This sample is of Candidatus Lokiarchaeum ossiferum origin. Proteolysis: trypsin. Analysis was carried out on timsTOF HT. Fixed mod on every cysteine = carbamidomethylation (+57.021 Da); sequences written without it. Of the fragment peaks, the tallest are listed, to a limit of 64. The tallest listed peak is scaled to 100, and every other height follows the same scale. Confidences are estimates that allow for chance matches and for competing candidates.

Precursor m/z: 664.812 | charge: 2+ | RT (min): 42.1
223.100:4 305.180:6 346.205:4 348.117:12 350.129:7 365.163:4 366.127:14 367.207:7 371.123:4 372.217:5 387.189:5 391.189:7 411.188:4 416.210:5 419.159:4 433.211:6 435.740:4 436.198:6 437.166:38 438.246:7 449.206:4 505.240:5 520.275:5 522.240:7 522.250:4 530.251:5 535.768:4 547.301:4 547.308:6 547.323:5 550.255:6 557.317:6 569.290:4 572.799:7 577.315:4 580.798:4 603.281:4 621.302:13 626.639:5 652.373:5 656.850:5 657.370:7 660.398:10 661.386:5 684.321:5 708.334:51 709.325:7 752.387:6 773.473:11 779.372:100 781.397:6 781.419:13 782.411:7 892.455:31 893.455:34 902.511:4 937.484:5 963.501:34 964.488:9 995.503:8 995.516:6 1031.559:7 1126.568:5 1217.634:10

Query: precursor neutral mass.
Take the m/z, subtract 1.00728, multiply what remains by 2, and you get 1327.609 Da.

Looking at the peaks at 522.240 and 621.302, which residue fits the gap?
It works out to 99.062, which fits valine (V) (residue mass 99.068).

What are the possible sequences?
DSYAIASVMSER
Conf.: high

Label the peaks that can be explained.
b3-H2O: 348.117
b3: 366.127
y3: 391.189
b4-H2O: 419.159
b4: 437.166
y4: 522.240
b5: 550.255
b6-H2O: 603.281
y5: 621.302
y6: 708.334
y7: 779.372
y8: 892.455
y8 iso1: 893.455
y9: 963.501
y10: 1126.568